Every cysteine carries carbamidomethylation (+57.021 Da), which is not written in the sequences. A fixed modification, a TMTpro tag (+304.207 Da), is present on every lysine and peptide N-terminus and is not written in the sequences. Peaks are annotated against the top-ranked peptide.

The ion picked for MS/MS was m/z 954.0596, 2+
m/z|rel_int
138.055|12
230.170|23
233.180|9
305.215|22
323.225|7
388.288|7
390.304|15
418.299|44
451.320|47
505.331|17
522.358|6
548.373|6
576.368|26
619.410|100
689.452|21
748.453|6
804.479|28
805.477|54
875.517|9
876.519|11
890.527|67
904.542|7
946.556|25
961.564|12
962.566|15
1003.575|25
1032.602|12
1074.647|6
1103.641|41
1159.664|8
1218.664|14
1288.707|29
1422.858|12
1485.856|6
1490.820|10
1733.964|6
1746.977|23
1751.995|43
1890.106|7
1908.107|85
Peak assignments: 305.22 intact tag, 390.30 a1, 418.30 b1, 451.32 y1, 505.33 b2, 522.36 y2, 548.37 a3, 576.37 b3, 619.41 y3, 689.45 b4, 748.45 y4, 804.48 b5, 805.48 y5, 875.52 b6, 904.54 y6, 946.56 b7, 961.56 y7, 1003.58 b8, 1032.60 y8, 1103.64 y9, 1159.66 b10, 1218.66 y10, 1288.71 b11
Candidate peptides:
1. ISAIN[+0.9840]AAGVGEPAK (prob. 99%)
PTMs: deamidation on N5
Precursor mass error: +1.3 ppm
Explained intensity: 62%
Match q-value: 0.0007
Species: Python bivittatus
Order not fixed by the main ion series: none

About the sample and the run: Sample species: Python bivittatus. Sample details: material: heart ventricle tissue; mixed: pooled feeding timepoints (TMT multiplex). The digesting enzyme was trypsin. Spectra were acquired on Q Exactive HF-X. The peak lists were processed by MaxQuant, which moves fragments of known charge to their 1+ m/z.